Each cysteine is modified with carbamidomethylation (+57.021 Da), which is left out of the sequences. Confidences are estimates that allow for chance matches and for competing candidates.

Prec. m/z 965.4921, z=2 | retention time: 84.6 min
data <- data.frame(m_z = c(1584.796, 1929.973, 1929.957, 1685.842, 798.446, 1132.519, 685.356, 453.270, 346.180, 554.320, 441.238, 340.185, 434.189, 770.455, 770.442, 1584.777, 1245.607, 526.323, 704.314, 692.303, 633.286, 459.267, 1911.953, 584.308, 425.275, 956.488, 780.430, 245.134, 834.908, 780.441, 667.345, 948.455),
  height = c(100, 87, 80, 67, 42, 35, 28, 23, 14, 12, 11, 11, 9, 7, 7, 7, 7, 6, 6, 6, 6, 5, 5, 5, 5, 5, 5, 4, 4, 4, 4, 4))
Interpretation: MITPELIPSPFAAQGDKD
Chance of being right: 90%
Other contenders: none in contention
Precursor mass error: +7.4 ppm
Share of listed intensity explained: 77%
Bonds covered: 8 of 17
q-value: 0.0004
Precursor neutral mass: 1928.970 Da
Ion assignments: 1584.796 y15, 1929.973 precursor, 1685.842 y16, 798.446 b7, 1132.519 y11, 685.356 b6, 453.270 internal PELI, 346.180 b3, 441.238 internal ITPE, 340.185 internal PEL, 434.189 y4, 770.455 a7, 1245.607 y12, 704.314 y7, 633.286 y6, 956.488 precursor-18(2+), 780.430 b7-18, 245.134 b2, 834.908 y16-17(2+), 667.345 b6-18, 948.455 y9

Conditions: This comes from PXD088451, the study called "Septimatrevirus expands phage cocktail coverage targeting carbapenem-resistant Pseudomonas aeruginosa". The proteins were cleaved with trypsin. The mass spectrometer was timsTOF HT.